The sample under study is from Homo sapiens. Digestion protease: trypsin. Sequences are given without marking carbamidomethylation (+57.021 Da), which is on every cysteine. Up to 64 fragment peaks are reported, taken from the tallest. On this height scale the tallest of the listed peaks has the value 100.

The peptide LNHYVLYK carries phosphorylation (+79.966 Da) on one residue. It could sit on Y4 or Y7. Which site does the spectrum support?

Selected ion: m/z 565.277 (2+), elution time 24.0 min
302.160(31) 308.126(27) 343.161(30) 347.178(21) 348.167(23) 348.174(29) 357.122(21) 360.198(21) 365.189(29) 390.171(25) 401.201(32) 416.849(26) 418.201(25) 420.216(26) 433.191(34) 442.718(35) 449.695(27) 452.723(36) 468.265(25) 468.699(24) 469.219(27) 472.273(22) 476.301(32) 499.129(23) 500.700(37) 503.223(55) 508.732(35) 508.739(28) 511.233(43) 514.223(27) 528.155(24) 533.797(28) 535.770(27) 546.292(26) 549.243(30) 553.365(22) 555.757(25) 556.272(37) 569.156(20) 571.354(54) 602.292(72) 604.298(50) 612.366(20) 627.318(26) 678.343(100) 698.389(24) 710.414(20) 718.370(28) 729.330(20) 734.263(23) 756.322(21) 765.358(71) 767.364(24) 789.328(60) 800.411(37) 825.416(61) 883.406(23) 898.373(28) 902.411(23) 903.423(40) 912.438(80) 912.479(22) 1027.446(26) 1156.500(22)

With the modification at Y7, the peptide reads LNHYVLY[Phospho]K. For y3 at 503.223, y4 at 602.292 and b5 at 627.318, Y7 gives a match and placement on Y4 gives none.

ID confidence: firm
Matched peaks: y4 602.292; y5 765.358; y3 503.223; b4-NH3 511.233; parent-H2O^2 556.272; y7^2 508.732; b3 365.189; b5 627.318; b3-NH3 348.167; y6 902.411; b3-H2O 347.178